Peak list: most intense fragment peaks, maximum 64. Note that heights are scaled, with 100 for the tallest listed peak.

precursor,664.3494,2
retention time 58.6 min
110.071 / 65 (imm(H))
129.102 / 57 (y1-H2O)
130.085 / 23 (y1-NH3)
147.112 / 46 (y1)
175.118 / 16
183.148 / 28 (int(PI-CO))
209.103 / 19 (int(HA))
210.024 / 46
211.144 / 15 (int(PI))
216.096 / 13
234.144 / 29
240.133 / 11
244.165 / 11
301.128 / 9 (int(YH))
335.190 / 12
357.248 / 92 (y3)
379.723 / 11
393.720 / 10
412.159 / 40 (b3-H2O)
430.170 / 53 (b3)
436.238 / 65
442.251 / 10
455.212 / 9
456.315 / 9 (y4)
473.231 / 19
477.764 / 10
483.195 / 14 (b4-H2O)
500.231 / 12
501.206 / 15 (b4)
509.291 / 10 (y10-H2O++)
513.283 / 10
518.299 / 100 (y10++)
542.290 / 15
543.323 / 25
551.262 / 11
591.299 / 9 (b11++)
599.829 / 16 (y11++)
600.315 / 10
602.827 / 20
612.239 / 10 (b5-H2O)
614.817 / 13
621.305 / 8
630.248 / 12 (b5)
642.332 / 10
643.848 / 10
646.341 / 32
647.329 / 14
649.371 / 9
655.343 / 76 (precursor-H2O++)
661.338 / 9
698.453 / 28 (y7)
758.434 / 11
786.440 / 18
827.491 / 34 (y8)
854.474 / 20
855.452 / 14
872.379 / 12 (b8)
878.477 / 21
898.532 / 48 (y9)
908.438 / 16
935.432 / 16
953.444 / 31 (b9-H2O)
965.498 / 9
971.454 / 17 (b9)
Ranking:
#1 EYHAEGGKVPIK - high, 99%
Modifications: none
Formula: C60H94N16O18
Precursor error: -6.7 ppm
Explained intensity: 60%
Measured neutral mass: 1326.684 Da
Residues the ladder does not order: G6-K8, P10-I11

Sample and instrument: Taxon: Homo sapiens. Sample conditions: material: glioblastoma cell line cells. Acquired with HCD fragmentation.